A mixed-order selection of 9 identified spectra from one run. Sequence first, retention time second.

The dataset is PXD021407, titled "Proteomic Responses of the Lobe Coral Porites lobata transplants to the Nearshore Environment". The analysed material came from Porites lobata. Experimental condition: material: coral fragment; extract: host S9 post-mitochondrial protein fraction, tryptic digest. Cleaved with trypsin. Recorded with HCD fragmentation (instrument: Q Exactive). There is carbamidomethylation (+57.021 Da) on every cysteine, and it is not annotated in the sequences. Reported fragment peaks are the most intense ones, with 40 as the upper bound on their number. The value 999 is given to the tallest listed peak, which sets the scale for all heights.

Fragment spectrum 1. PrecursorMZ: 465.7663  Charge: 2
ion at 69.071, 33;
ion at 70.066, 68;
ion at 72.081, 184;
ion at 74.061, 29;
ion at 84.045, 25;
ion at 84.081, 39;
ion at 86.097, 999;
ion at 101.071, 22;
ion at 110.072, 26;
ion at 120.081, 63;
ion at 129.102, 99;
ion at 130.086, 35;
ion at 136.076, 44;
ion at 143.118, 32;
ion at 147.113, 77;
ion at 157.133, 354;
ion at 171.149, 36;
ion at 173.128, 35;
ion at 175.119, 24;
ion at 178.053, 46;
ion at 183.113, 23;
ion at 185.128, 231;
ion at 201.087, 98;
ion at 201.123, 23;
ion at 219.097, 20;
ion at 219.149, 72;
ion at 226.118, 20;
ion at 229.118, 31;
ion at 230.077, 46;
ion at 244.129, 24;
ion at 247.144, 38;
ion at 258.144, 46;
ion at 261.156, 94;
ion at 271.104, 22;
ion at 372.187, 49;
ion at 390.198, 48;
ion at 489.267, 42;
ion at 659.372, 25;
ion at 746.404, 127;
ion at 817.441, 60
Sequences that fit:
#1 IASGLVENK	99%
Peak assignments: 147.113 y1; 261.156 y2; 390.198 y3; 489.267 y4; 659.372 y6; 746.404 y7; 817.441 y8; 185.128 b2; 129.102 y1-H2O; 130.086 y1-NH3; 244.129 y2-NH3; 372.187 y3-H2O; 157.133 a2; 201.123 internal VE-CO; 229.118 internal VE; 258.144 internal SGL; 72.081 imm. V; 84.045 imm. E-H2O; 84.081 imm. K-NH3; 86.097 imm. L/I
Retention time: 29.0 min

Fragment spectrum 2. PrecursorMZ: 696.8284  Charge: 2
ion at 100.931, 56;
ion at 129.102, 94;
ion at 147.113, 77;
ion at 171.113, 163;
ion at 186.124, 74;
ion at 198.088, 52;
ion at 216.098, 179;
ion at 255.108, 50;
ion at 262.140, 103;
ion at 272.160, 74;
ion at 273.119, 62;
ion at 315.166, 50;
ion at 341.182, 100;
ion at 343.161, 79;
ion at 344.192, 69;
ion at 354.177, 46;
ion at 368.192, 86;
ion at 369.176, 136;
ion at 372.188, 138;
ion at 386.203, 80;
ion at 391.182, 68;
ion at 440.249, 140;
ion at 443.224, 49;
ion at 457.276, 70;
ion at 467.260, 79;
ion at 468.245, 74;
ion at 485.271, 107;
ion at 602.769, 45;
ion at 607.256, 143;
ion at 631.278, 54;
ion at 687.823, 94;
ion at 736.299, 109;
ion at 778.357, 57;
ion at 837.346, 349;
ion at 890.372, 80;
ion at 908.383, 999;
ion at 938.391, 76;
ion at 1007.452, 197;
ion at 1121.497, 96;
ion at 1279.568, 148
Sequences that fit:
#1 IGTNVATESEEDK	99%
Peak assignments: 147.113 y1; 262.140 y2; 391.182 y3; 607.256 y5; 736.299 y6; 837.346 y7; 908.383 y8; 1007.452 y9; 1121.497 y10; 1279.568 y12; 171.113 b2; 272.160 b3; 386.203 b4; 485.271 b5; 129.102 y1-H2O; 890.372 y8-H2O; 602.769 y11-H2O(2+); 631.278 y12-H2O(2+); 368.192 b4-H2O; 369.176 b4-NH3; 467.260 b5-H2O; 468.245 b5-NH3; 457.276 a5; 687.823 precursor-H2O(2+); 198.088 internal TN-H2O; 216.098 internal TN; 255.108 internal GTN-H2O; 273.119 internal GTN; 315.166 internal TNV; 372.188 internal GTNV
Retention time: 28.7 min

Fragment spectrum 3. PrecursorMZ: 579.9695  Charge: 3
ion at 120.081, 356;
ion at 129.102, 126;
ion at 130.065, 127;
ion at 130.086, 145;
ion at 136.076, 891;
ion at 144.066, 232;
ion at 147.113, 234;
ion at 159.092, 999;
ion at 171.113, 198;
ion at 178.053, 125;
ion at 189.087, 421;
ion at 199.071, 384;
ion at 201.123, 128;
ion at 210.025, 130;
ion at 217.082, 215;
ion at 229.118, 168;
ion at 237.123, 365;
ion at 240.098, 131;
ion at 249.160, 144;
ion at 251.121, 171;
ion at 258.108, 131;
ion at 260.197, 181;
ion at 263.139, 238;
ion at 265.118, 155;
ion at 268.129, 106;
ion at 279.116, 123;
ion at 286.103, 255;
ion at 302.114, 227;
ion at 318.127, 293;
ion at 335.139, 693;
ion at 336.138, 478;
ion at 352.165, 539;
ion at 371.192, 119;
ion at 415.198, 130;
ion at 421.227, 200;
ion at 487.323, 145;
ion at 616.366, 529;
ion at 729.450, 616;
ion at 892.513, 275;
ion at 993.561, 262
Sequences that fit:
#1 DTSPTSGVTYIEQVLK	99%
Peak assignments: 147.113 y1; 260.197 y2; 487.323 y4; 616.366 y5; 729.450 y6; 892.513 y7; 993.561 y8; 217.082 b2; 129.102 y1-H2O; 130.086 y1-NH3; 199.071 b2-H2O; 286.103 b3-H2O; 189.087 a2; 201.123 internal VT; 237.123 internal TY-CO; 240.098 internal EQ-H2O; 258.108 internal EQ; 265.118 internal TY; 371.192 internal IEQ; 136.076 imm. Y
Retention time: 77.6 min

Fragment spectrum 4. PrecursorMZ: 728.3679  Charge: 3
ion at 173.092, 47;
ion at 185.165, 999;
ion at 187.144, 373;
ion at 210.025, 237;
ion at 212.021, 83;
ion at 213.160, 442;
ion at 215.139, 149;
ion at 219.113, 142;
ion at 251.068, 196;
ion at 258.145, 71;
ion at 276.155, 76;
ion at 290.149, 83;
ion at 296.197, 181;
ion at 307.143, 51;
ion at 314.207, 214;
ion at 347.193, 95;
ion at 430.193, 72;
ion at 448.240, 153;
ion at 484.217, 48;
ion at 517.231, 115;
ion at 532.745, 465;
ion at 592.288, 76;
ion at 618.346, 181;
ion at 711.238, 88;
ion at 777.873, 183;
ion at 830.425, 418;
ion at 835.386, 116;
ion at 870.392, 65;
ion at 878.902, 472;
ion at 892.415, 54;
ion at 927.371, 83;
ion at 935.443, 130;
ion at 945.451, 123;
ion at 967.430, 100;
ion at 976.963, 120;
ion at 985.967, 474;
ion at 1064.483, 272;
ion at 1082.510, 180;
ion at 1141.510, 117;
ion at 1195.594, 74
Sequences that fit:
#1 VITLSDSNGTIHDPDGITAEK	99%
Peak assignments: 276.155 y2; 347.193 y3; 448.240 y4; 618.346 y6; 945.451 y9; 1082.510 y10; 1195.594 y11; 777.873 y15(2+); 835.386 y16(2+); 878.902 y17(2+); 935.443 y18(2+); 985.967 y19(2+); 213.160 b2; 314.207 b3; 830.425 b8; 258.145 y2-H2O; 870.392 y17-NH3(2+); 976.963 y19-H2O(2+); 296.197 b3-H2O; 185.165 a2; 173.092 internal TA; 187.144 internal IT-CO; 215.139 internal IT
Retention time: 49.4 min

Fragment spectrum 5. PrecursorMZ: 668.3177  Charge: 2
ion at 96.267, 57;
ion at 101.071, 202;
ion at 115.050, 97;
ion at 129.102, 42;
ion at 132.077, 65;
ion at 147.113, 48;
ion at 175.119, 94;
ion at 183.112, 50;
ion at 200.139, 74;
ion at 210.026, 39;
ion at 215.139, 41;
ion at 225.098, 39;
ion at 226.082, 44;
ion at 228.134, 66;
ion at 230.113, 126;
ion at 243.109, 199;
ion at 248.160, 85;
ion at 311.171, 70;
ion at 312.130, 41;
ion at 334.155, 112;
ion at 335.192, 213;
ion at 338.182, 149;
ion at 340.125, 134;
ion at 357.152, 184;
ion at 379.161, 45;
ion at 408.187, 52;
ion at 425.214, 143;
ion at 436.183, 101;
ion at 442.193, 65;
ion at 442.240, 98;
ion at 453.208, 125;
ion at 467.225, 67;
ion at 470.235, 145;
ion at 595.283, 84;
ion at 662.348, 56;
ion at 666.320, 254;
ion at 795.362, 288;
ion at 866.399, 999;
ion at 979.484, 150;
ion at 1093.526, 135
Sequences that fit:
#1 GGQNIAEAQEYR	99%
Peak assignments: 175.119 y1; 338.182 y2; 467.225 y3; 595.283 y4; 666.320 y5; 795.362 y6; 866.399 y7; 979.484 y8; 1093.526 y9; 115.050 b2; 243.109 b3; 357.152 b4; 470.235 b5; 225.098 b3-H2O; 226.082 b3-NH3; 340.125 b4-NH3; 453.208 b5-NH3; 442.240 a5; 200.139 internal NI-CO; 228.134 internal NI; 101.071 imm. Q
Retention time: 33.3 min

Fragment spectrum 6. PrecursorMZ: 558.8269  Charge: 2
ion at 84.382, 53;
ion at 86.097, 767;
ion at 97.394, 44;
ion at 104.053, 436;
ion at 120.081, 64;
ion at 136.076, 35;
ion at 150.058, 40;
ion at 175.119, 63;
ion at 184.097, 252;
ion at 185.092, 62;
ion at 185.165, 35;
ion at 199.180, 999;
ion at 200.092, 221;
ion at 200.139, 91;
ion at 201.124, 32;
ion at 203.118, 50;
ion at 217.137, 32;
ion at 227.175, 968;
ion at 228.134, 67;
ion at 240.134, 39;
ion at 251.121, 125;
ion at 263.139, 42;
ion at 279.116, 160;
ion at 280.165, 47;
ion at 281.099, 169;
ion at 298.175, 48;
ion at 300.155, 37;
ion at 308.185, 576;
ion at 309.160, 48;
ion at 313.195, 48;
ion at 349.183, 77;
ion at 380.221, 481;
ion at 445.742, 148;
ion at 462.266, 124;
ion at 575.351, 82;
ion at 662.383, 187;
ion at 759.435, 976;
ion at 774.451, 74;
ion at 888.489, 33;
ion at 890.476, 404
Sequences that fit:
#1 LIMPSLISSR	99%
Peak assignments: 175.119 y1; 349.183 y3; 462.266 y4; 575.351 y5; 662.383 y6; 759.435 y7; 380.221 y7(2+); 890.476 y8; 445.742 y8(2+); 227.175 b2; 199.180 a2; 185.092 internal PS; 201.124 internal SL; 280.165 internal PSL-H2O; 298.175 internal PSL; 86.097 imm. L/I; 104.053 imm. M
Retention time: 64.5 min

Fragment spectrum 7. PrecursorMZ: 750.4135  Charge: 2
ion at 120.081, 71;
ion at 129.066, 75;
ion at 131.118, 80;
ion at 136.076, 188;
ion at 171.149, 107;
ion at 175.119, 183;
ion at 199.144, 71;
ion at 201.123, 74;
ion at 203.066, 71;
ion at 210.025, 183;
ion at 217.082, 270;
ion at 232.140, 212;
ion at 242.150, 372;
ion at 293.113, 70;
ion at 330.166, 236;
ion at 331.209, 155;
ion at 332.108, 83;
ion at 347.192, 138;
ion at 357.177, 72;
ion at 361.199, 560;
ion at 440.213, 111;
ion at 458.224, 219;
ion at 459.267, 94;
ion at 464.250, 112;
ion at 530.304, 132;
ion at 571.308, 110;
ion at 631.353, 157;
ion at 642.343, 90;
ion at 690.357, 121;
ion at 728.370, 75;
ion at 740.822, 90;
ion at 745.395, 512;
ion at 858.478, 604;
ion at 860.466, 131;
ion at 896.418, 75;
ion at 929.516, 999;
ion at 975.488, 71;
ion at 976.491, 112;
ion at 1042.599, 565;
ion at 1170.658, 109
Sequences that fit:
#1 TDLQLALNTAQVGR	99%
Peak assignments: 175.119 y1; 232.140 y2; 331.209 y3; 459.267 y4; 530.304 y5; 631.353 y6; 745.395 y7; 858.478 y8; 929.516 y9; 1042.599 y10; 1170.658 y11; 217.082 b2; 330.166 b3; 458.224 b4; 571.308 b5; 642.343 b6; 728.370 y7-NH3; 440.213 b4-H2O; 242.150 internal LQ; 357.177 internal DLQ
Retention time: 58.5 min

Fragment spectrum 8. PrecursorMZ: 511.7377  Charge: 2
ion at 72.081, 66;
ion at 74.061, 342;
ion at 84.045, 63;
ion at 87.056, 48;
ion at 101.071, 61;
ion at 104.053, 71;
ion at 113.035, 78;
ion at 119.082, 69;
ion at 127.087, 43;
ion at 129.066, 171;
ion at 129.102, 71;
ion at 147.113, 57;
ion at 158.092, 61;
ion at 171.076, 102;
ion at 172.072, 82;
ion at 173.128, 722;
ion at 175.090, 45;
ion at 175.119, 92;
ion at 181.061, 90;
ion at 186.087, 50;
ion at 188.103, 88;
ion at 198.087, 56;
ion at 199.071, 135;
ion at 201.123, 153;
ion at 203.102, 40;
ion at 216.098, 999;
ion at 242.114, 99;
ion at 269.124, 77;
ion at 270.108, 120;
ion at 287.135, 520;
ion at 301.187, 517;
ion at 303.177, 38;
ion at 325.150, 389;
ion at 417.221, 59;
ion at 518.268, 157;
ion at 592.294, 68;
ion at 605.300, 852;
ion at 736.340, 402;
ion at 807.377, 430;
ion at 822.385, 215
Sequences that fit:
#1 TNAMSTNQR	99%
Peak assignments: 175.119 y1; 303.177 y2; 417.221 y3; 518.268 y4; 605.300 y5; 736.340 y6; 807.377 y7; 216.098 b2; 287.135 b3; 158.092 y1-NH3; 198.087 b2-H2O; 199.071 b2-NH3; 269.124 b3-H2O; 270.108 b3-NH3; 74.061 a1; 188.103 a2; 186.087 internal NA; 84.045 imm. Q-NH3; 87.056 imm. N; 101.071 imm. Q; 104.053 imm. M
Retention time: 16.0 min

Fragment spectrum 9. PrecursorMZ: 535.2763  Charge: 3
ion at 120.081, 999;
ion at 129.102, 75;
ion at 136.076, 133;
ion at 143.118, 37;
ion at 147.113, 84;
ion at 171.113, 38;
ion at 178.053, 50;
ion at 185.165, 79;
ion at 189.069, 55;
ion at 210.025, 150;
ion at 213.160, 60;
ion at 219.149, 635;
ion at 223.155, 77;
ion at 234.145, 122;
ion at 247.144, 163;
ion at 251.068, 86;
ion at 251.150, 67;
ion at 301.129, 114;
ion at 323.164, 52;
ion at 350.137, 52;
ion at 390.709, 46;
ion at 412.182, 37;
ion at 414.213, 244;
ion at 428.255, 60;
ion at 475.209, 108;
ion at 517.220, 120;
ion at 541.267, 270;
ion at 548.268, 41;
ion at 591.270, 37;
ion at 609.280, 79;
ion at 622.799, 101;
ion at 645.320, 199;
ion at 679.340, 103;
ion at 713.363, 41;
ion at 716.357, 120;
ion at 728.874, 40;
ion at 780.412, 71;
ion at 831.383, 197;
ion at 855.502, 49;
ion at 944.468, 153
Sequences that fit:
#1 FVIYHIDAPGQESK	99%
Peak assignments: 147.113 y1; 234.145 y2; 548.268 y5; 645.320 y6; 323.164 y6(2+); 716.357 y7; 831.383 y8; 944.468 y9; 541.267 y10(2+); 622.799 y11(2+); 679.340 y12(2+); 728.874 y13(2+); 247.144 b2; 129.102 y1-H2O; 219.149 a2; 185.165 internal VI-CO; 213.160 internal VI; 223.155 internal HI-CO; 251.150 internal HI; 301.129 internal YH; 412.182 internal PGQE; 414.213 internal IYH; 120.081 imm. F; 136.076 imm. Y
Retention time: 53.6 min